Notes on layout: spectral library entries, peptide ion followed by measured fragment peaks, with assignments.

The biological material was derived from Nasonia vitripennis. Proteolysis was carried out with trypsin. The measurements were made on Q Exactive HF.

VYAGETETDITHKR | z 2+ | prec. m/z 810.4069
129.102 , 115
136.075 , 801 immonium Y
175.072 , 96
175.119 , 295 y1
235.143 , 999 a2
243.108 , 141
263.138 , 694 b2
292.127 , 108 int. YAG
303.212 , 152 y2
334.175 , 187 b3
440.272 , 166 y3
492.248 , 113
541.319 , 276 y4
550.786 , 178 y9^2
643.819 , 363 y11^2
654.404 , 341 y5
670.337 , 134 y12-18^2
670.827 , 142 y12-17^2
679.338 , 986 y12^2
718.361 , 209
718.859 , 298
734.328 , 350
760.868 , 438 y13^2
769.433 , 223 y6
801.399 , 262 prec-18^2
801.891 , 155 prec-17^2
824.409 , 145
833.398 , 124
870.476 , 450 y7
881.434 , 164
945.462 , 99
999.521 , 364 y8
1002.484 , 191
1070.009 , 233
1083.523 , 96
1100.566 , 780 y9
1198.521 , 262
1229.610 , 181 y10
1286.634 , 609 y11
1357.668 , 770 y12
Confidence: 99%

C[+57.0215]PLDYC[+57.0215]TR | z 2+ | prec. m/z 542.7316
84.081 , 79
86.097 , 400 immonium L/I
104.053 , 142
110.071 , 101
129.102 , 162
133.043 , 438 a1
136.075 , 258 immonium Y
139.086 , 76
143.117 , 65
167.081 , 141
175.119 , 229 y1
183.149 , 243 int. PL-28
207.112 , 72
211.144 , 104 int. PL
213.068 , 288
230.095 , 157 a2
235.107 , 106
240.079 , 95 b2-18
241.062 , 240
258.090 , 130 b2
261.089 , 71
276.168 , 92 y2
304.160 , 72
326.162 , 71
354.148 , 84
371.174 , 306 b3
403.228 , 70
436.195 , 171 y3
462.715 , 380 y7^2
486.198 , 78 b4
533.724 , 420 prec-18^2
566.291 , 180
599.259 , 597 y4
678.321 , 114
695.332 , 107
714.286 , 999 y5
826.380 , 96
827.370 , 701 y6
837.362 , 90
924.426 , 214 y7
Confidence: 99%

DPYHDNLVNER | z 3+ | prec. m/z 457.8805
110.071 , 135 immonium H
120.081 , 68
129.102 , 132
136.075 , 136 immonium Y
147.112 , 123
173.128 , 86
175.118 , 282 y1
183.112 , 56
185.091 , 144 a2
201.123 , 154
229.117 , 93
301.129 , 91 int. YH
304.159 , 78 y2
314.128 , 72
320.709 , 60
342.703 , 72
343.206 , 253
362.226 , 65
367.137 , 52 int. HDN
371.641 , 66 b6^2
393.209 , 59
401.175 , 118 y3-17
405.673 , 94
414.185 , 97
418.203 , 999 y3
429.171 , 62
455.207 , 62
498.744 , 107 y8^2
513.205 , 66 b4
517.271 , 627 y4
627.245 , 105 int. PYHDN
628.236 , 87 b5
640.416 , 91
684.401 , 91
685.406 , 240
740.334 , 69 int. PYHDNL
742.275 , 280 b6
827.366 , 57 a7
855.361 , 195 b7
859.423 , 96 y7
Confidence: 99%

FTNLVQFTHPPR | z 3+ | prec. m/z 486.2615
110.071 , 89 immonium H
120.081 , 999 immonium F
129.102 , 63
136.075 , 49
143.117 , 46
147.043 , 45
175.119 , 131 y1
176.106 , 380
185.165 , 62
200.139 , 179 int. NL-28
201.123 , 46
216.096 , 105 int. TN
221.128 , 307 a2
228.134 , 200 int. NL
231.112 , 66 b2-18
249.123 , 115 b2
272.166 , 46
327.202 , 65 int. NLV
329.179 , 89 int. TNL
338.180 , 59
363.164 , 52 b3
369.223 , 469 y3
374.213 , 90
390.634 , 97
432.726 , 54 y7-18^2
433.219 , 87 y7-17^2
441.733 , 45 y7^2
491.263 , 100 y8^2
503.253 , 92
506.281 , 99 y4
547.807 , 44 y9^2
590.286 , 130
604.830 , 67 y10^2
607.329 , 114 y5
655.351 , 49 y11^2
754.397 , 235 y6
756.369 , 94
801.417 , 42
882.455 , 240 y7
981.526 , 125 y8
Confidence: 99%

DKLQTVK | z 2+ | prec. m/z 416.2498
72.081 , 144 immonium V
74.061 , 37 immonium T
84.081 , 319 immonium K-17
86.097 , 473 immonium L/I
102.055 , 33
110.072 , 137
119.082 , 53
129.102 , 999 y1-18
130.086 , 206 y1-17
147.076 , 91
147.113 , 419 y1
173.128 , 86 int. TV-28
175.118 , 188
201.123 , 38 int. TV
209.091 , 121
223.107 , 133
226.118 , 184 b2-18
244.129 , 90 b2
244.166 , 110
246.181 , 193 y2
251.102 , 39
260.195 , 35
347.228 , 85 y3
350.223 , 71 y6-17^2
357.214 , 65 b3
358.736 , 177 y6^2
359.708 , 74
390.207 , 56
399.231 , 32
407.209 , 83
407.243 , 76 prec-18^2
407.743 , 155
408.233 , 75
458.261 , 72 y4-17
475.287 , 93 y4
484.262 , 35
503.287 , 78
532.290 , 34
586.316 , 37 b5
588.371 , 297 y5
Confidence: 99%

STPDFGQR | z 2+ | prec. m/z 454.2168
70.066 , 468 immonium P
72.081 , 212
74.061 , 110 immonium T
84.081 , 392
86.097 , 944
102.055 , 105
104.053 , 101
110.071 , 152
116.071 , 186
120.081 , 88 immonium F
129.102 , 999
130.086 , 115
136.076 , 133
143.081 , 246
147.112 , 238
154.050 , 104
161.092 , 219 a2
175.119 , 654 y1
185.092 , 104
187.144 , 128
189.087 , 209 b2
199.180 , 105
200.139 , 159
203.103 , 105
204.135 , 81
209.105 , 76
213.087 , 152
215.139 , 82
217.137 , 103
226.155 , 81
231.097 , 77
252.170 , 125
341.218 , 100
360.175 , 451 y6^2
507.267 , 307 y4
608.336 , 99
622.293 , 204 y5
672.403 , 142
707.407 , 107
719.348 , 178 y6
Confidence: 99%